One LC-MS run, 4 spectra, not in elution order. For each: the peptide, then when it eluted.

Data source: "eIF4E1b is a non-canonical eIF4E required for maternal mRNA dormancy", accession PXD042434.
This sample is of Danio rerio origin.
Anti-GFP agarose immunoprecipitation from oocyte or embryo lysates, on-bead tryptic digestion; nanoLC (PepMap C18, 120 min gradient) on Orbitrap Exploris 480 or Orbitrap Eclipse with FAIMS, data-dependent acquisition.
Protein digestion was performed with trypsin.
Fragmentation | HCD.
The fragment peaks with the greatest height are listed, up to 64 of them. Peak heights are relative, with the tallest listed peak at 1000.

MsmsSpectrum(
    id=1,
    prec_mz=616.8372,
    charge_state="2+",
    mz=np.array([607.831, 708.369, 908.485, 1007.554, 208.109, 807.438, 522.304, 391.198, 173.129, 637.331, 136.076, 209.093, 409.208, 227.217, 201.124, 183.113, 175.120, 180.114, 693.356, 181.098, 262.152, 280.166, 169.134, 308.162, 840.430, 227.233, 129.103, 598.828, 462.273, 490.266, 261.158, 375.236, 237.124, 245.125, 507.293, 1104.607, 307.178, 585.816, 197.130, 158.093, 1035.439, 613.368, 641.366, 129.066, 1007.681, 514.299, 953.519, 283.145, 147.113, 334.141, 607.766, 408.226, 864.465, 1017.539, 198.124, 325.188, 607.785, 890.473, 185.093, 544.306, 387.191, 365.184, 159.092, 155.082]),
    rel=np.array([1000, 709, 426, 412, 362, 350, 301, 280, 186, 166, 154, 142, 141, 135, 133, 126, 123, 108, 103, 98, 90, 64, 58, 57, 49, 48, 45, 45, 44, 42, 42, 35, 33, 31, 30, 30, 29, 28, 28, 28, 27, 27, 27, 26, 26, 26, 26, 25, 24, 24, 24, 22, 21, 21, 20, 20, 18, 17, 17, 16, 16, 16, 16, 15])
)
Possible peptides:
* QPVTVADFISR (confidence 0.99)
Labelled peaks: 607.831 parent-H2O^2, 708.369 y6, 908.485 y8, 1007.554 y9, 208.109 b2-H2O, 807.438 y7, 522.304 y4, 173.129 VT-CO internal, 637.331 y5, 209.093 b2-NH3, 409.208 b4-NH3, 201.124 VT internal, 183.113 VT-H2O internal, 175.120 y1, 693.356 b7-H2O, 262.152 y2, 169.134 PV-CO internal, 308.162 b3-NH3, 840.430 b8-H2O, 375.236 y3, 245.125 y2-NH3, 507.293 b5-H2O, 1104.607 y10, 307.178 b3-H2O, 197.130 PV internal, 158.093 y1-NH3, 953.519 b9-H2O, 334.141 ADF internal, 408.226 b4-H2O, 198.124 a2, 325.188 b3, 890.473 y8-H2O, 387.191 TVAD internal
RT: 80.3 min

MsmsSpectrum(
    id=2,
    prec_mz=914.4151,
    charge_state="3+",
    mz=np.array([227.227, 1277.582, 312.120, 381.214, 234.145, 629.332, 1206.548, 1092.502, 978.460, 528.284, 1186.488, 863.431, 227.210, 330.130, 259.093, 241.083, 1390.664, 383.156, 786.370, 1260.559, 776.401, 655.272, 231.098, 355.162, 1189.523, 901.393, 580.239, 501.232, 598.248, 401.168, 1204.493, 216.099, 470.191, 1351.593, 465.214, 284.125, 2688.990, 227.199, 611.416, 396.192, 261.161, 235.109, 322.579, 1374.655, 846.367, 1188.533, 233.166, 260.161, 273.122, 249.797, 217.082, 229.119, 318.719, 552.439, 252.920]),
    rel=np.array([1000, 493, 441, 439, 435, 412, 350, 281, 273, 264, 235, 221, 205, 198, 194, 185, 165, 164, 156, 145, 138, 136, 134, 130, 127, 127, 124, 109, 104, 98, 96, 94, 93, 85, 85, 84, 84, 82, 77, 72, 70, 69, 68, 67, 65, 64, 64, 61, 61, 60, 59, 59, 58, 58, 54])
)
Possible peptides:
* EEAASQGLDTDSFLANNDSFTFFSK (confidence 0.99)
Labelled peaks: 1277.582 y11, 312.120 b3-H2O, 381.214 y3, 234.145 y2, 629.332 y5, 1206.548 y10, 1092.502 y9, 978.460 y8, 528.284 y4, 1186.488 b12-H2O, 863.431 y7, 330.130 b3, 259.093 b2, 241.083 b2-H2O, 1390.664 y12, 383.156 b4-H2O, 786.370 b8, 1260.559 y11-NH3, 776.401 y6, 655.272 b7-H2O, 231.098 a2, 1189.523 y10-NH3, 901.393 b9, 598.248 b6-H2O, 401.168 b4, 1204.493 b12, 216.099 SQ internal, 470.191 b5-H2O, 396.192 FTF internal, 261.161 FL internal, 235.109 SF internal, 1188.533 y10-H2O, 233.166 FL-CO internal, 273.122 SQG internal, 217.082 DT internal, 229.119 LD internal
RT: 117.7 min

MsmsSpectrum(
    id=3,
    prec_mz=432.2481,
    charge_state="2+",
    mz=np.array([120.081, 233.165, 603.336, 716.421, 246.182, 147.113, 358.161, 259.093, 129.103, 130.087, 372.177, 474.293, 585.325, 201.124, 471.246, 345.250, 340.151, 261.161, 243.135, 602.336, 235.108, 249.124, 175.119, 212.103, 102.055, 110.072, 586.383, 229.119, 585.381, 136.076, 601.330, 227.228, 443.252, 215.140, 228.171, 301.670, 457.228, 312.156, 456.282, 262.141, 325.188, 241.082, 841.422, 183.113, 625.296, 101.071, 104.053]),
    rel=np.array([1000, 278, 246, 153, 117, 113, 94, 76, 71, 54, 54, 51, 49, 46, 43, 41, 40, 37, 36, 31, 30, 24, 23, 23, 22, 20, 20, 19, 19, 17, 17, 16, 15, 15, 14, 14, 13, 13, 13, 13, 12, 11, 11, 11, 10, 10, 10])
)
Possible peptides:
* FLEEVVK (confidence 0.99)
Labelled peaks: 120.081 F immonium, 233.165 a2, 603.336 y5, 716.421 y6, 246.182 y2, 147.113 y1, 358.161 EEV internal, 259.093 EE internal, 129.103 y1-H2O, 130.087 y1-NH3, 372.177 LEE internal, 474.293 y4, 585.325 y5-H2O, 201.124 EV-CO internal, 471.246 LEEV internal, 345.250 y3, 340.151 EEV-H2O internal, 261.161 b2, 243.135 LE internal, 102.055 E immonium, 229.119 EV internal, 215.140 LE-CO internal, 228.171 y2-H2O, 457.228 EEVV internal, 456.282 y4-H2O, 241.082 EE-H2O internal
RT: 54.1 min

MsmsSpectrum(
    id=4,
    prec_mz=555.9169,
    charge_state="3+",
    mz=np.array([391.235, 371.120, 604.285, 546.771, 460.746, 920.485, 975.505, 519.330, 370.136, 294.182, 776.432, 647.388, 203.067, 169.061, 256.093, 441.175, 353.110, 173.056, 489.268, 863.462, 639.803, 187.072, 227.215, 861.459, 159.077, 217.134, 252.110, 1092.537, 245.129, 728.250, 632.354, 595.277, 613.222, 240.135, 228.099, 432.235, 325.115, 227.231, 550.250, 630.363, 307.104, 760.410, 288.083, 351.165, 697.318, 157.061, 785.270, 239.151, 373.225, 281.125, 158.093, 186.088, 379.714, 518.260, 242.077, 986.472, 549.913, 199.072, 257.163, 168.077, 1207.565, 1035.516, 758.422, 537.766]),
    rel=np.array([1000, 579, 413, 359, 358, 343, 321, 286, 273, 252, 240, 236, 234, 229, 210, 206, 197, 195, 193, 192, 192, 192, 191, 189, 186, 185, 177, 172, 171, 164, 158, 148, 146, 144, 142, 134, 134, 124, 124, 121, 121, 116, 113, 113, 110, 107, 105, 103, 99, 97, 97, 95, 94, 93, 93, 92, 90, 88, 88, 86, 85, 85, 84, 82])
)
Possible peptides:
* QGSDADGDGSEQKPFK (confidence 0.99)
Labelled peaks: 391.235 y3, 371.120 b4-NH3, 604.285 y11^2, 546.771 y10^2, 460.746 y8^2, 920.485 y8, 519.330 y4, 370.136 b4-H2O, 294.182 y2, 776.432 y6, 647.388 y5, 203.067 SD internal, 169.061 b2-NH3, 256.093 b3-NH3, 441.175 b5-H2O, 173.056 DG internal, 863.462 y7, 639.803 y12^2, 187.072 DA internal, 159.077 DA-CO internal, 217.134 PF-CO internal, 1092.537 y10, 245.129 PF internal, 728.250 b8-H2O, 595.277 y11-H2O^2, 613.222 b7-H2O, 432.235 y7^2, 550.250 parent-H2O^3+i, 630.363 y5-NH3, 288.083 DGD internal, 697.318 y13^2, 785.270 b9-H2O, 373.225 y3-H2O, 158.093 a2, 186.088 b2, 379.714 y6-H2O^2, 518.260 y9^2, 549.913 parent-H2O^3, 257.163 QK internal, 168.077 b2-H2O, 1207.565 y11, 1035.516 y9, 758.422 y6-H2O, 537.766 y10-H2O^2
RT: 20.8 min